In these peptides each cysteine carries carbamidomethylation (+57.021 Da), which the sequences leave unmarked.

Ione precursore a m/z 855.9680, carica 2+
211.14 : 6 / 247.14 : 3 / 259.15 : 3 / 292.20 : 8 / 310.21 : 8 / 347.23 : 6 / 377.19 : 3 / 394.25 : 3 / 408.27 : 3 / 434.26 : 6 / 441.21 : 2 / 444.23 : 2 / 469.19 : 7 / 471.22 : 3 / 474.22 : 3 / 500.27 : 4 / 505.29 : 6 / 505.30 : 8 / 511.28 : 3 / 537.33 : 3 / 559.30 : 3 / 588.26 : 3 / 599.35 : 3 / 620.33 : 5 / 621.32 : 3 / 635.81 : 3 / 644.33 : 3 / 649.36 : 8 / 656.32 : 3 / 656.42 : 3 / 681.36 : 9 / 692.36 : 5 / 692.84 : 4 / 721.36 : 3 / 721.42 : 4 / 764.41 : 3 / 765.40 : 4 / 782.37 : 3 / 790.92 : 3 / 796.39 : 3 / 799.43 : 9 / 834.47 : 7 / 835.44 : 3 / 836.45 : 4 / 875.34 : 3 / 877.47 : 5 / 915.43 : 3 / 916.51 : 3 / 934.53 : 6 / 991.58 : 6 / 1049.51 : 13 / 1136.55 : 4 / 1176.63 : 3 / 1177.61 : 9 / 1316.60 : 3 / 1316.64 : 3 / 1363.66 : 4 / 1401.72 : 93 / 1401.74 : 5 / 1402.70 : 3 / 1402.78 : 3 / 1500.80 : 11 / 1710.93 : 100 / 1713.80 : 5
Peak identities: 1710.93 precursor | 1401.72 y13 | 1500.80 y14 | 681.36 PQNEVI internal | 799.43 y15²⁺ | 310.21 b3 | 292.20 b3-H2O | 505.30 y5 | 649.36 b6 | 834.47 y8 | 211.14 b2 | 347.23 y3 | 434.26 y4 | 877.47 b8 | 692.36 y13-H2O²⁺ | 620.33 y6 | 692.84 y13-NH3²⁺ | 790.92 y15-NH3²⁺ | 644.33 y12-NH3²⁺ | 1176.63 y11 | 916.51 y9-NH3 | 471.22 QNEV internal
Leading candidate: LPVPQNEVITDASVTK
Assignment confidence: 99%
Lower-ranked matches: -
Modifications: none; Chemical formula: C75H127N19O26; Backbone bonds with an ion: 10 of 15; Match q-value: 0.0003; Protein's organism: Mus musculus; Measured neutral mass: 1709.921 Da

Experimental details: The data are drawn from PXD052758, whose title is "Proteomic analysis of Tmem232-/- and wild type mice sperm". The sample originates from Mus musculus. Sample details: material: sperm from caudal epididymis; time: 8 weeks old; multiplexed genotypes: Tmem232 knockout and wild type. Digestion: trypsin. The instrument was timsTOF Pro. Fragment m/z values are singly charged equivalents where a charge could be assigned, and as recorded otherwise.